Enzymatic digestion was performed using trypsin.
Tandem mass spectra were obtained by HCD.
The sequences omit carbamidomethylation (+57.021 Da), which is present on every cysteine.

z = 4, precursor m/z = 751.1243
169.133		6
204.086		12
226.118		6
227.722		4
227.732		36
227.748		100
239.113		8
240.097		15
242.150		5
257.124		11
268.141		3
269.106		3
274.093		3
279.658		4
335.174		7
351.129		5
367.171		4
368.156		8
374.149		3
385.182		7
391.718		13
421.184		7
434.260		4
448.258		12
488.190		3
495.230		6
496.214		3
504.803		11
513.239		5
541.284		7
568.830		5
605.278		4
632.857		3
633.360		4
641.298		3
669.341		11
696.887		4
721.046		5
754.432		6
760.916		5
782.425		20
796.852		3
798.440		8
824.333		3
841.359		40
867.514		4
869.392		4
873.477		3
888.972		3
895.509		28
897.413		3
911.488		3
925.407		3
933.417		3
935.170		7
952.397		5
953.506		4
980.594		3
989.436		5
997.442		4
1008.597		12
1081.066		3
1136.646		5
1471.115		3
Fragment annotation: y3+ 374.149; y4+ 488.190; y7+ 841.359; y7++ 421.184; y14++ 869.392; y15++ 933.417; y16++ 997.442; b4+ 541.284; b5+ 669.341; b5++ 335.174; b6+ 782.425; b6++ 391.718; b7+ 895.509; b7++ 448.258; b8+ 1008.597; b8++ 504.803; b9+ 1136.646; b9++ 568.830; b10++ 632.857; b11++ 696.887; b12++ 760.916; b14++ 888.972; b17++ 1081.066; y7-NH3+ 824.333; y8-NH3+ 952.397; y13-NH3++ 796.852; b2-NH3+ 268.141; a6+ 754.432; a7+ 867.514; a8+ 980.594; internal QP 226.118; internal QL 242.150; internal QQ 257.124; internal HM 269.106; internal QQQ 385.182; internal QQQQ 513.239; internal PQQNH 605.278; b10++ isotope 633.360
Best hit: RQQQQLLIQQQQQQQQQPQQNHMS (secure, 99%)
Chemical formula: C122H201N45O42S; Monoisotopic mass: 3000.4696 Da; Precursor error: -0.5 ppm; Cleavages seen: 13 of 23; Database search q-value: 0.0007; Order not fixed by the main ion series: R1-Q4, P18-Q20, H22-S24